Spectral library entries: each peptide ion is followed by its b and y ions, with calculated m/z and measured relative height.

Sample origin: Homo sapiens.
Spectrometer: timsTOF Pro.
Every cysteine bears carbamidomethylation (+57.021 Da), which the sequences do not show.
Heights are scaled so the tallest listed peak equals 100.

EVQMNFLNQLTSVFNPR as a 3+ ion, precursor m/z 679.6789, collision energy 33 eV
	x=357.18 y=49 b3+
	x=531.29 y=28 y9++
	x=533.28 y=81 y4+
	x=602.26 y=38 b5+
	x=632.35 y=22 y5+
	x=719.38 y=47 y6+
	x=749.33 y=67 b6+
	x=820.43 y=100 y7+
	x=862.41 y=42 b7+
	x=933.52 y=36 y8+
	x=954.49 y=51 y16++
	x=1061.57 y=39 y9+
	x=1104.51 y=5 b9+
	x=1175.62 y=32 y10+

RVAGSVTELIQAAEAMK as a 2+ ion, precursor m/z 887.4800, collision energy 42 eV
	x=349.19 y=100 y3+
	x=549.27 y=39 y5+
	x=620.31 y=57 y6+
	x=748.37 y=54 y7+
	x=800.43 y=20 b8+
	x=913.51 y=32 b9+
	x=1026.59 y=57 b10+
	x=1225.69 y=6 b12+
	x=1425.77 y=37 b14+

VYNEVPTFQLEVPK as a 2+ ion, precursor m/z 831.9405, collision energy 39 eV
	x=263.14 y=35 b2+
	x=377.18 y=61 b3+
	x=472.28 y=42 y4+
	x=506.22 y=91 b4+
	x=605.29 y=32 b5+
	x=713.42 y=37 y6+
	x=950.46 y=9 b8+
	x=961.54 y=47 y8+
	x=1058.59 y=100 y9+
	x=1157.66 y=16 y10+
	x=1286.70 y=37 y11+
	x=1419.72 y=32 b12+

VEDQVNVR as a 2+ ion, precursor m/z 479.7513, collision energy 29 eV
	x=229.12 y=16 b2+
	x=344.15 y=22 b3+
	x=388.23 y=43 y3+
	x=472.20 y=11 b4+
	x=487.30 y=22 y4+
	x=615.36 y=53 y5+
	x=685.32 y=16 b6+
	x=730.38 y=81 y6+
	x=859.43 y=100 y7+

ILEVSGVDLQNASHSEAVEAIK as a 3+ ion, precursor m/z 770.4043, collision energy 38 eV
	x=356.22 y=62 b3+
	x=460.28 y=40 y4+
	x=559.34 y=28 y5+
	x=630.38 y=53 y6+
	x=692.35 y=39 y13++
	x=732.38 y=24 b14++
	x=759.42 y=46 y7+
	x=884.45 y=38 y17++
	x=927.96 y=100 y18++
	x=977.50 y=32 y19++
	x=1042.02 y=64 y20++
	x=1054.58 y=6 b10+
	x=1070.55 y=42 y10+
	x=1098.56 y=30 y21++
	x=1255.63 y=13 y12+

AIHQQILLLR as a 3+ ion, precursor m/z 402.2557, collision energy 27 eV
	x=288.20 y=65 y2+
	x=322.19 y=33 b3+
	x=401.29 y=100 y3+
	x=450.25 y=63 b4+
	x=514.37 y=45 y4+
	x=578.30 y=65 b5+
	x=627.46 y=29 y5+
	x=691.39 y=44 b6+
	x=755.51 y=44 y6+
	x=883.57 y=28 y7+

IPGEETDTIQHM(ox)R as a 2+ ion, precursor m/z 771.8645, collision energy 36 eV
	x=459.21 y=100 y3+
	x=526.25 y=27 b5+
	x=587.27 y=56 y4+
	x=742.33 y=95 b7+
	x=843.37 y=85 b8+
	x=916.43 y=31 y7+
	x=1332.58 y=45 y11+

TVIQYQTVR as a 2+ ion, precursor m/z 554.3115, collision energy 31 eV
	x=314.21 y=94 b3+
	x=503.29 y=69 y4+
	x=666.36 y=98 y5+
	x=733.39 y=82 b6+
	x=794.42 y=86 y6+
	x=907.50 y=100 y7+

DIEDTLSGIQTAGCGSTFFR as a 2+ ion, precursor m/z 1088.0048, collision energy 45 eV
	x=469.26 y=70 y3+
	x=473.19 y=26 b4+
	x=570.30 y=61 y4+
	x=574.24 y=74 b5+
	x=657.34 y=42 y5+
	x=687.32 y=47 b6+
	x=714.36 y=100 y6+
	x=774.35 y=67 b7+
	x=831.37 y=87 b8+
	x=874.39 y=52 y7+
	x=931.41 y=18 y8+
	x=944.46 y=49 b9+
	x=1002.45 y=47 y9+
	x=1072.52 y=45 b10+
	x=1103.49 y=61 y10+
	x=1231.55 y=43 y11+
	x=1344.64 y=60 y12+
	x=1401.66 y=59 y13+
	x=1488.69 y=35 y14+